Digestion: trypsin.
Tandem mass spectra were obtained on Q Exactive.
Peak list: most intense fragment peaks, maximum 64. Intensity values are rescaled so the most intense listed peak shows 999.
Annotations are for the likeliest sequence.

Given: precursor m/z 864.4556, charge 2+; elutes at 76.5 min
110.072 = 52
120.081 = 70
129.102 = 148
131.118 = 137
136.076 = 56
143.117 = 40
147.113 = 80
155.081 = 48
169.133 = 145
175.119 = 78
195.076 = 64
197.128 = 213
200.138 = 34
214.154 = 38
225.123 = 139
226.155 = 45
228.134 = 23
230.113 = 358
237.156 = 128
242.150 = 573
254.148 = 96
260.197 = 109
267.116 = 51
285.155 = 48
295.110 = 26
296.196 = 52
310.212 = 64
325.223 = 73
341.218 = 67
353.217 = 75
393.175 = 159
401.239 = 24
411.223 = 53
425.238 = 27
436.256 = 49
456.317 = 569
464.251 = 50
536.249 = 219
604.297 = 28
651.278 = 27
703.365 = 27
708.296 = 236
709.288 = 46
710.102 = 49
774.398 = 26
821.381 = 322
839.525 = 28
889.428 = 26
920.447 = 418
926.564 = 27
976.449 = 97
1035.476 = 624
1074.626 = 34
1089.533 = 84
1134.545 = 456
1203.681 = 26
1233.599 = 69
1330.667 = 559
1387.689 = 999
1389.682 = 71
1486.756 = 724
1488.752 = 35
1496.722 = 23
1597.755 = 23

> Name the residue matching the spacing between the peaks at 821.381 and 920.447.
Gap: 99.066 | Match: valine (V) | Residue mass: 99.068

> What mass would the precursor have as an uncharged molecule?
(m/z − 1.00728) × 2 = 1726.897 Da.

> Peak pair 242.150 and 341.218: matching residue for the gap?
A difference of 99.068 is observed; it matches valine (V), residue mass 99.068.

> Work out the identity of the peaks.
175.119 is y(1) +R | 536.249 is y(4) +EMT | 651.278 is y(5) +D | 708.296 is y(6) +G | 821.381 is y(7) +L | 920.447 is y(8) +V | 1035.476 is y(9) +D | 1134.545 is y(10) +V | 1330.667 is y(12) +PV | 1387.689 is y(13) +G | 1486.756 is y(14) +V | 242.150 is b(2) +IQ | 341.218 is b(3) +V | 225.123 is b(2)-NH3 | 214.154 is a(2) | 155.081 is int. GP | 169.133 is int. PV-CO | 197.128 is int. PV | 200.138 is int. QV-CO | 228.134 is int. QV | 254.148 is int. VGP | 285.155 is int. QVG | 296.196 is int. PVV | 353.217 is int. VGPV | 411.223 is int. PVVD

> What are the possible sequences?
{"IQVGPVVDVLGDEMTR": "99%"}

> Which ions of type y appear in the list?
y1, y4, y5, y6, y7, y8, y9, y10, y12, y13 and y14.

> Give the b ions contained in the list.
b2 and b3.

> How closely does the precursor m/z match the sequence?
The expected m/z is 864.4535, making the error +2.5 ppm.

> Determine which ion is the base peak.
The signal at m/z 1387.689 is annotated y(13): the last 13 residues (GPVVDVLGDEMTR), charge 1+.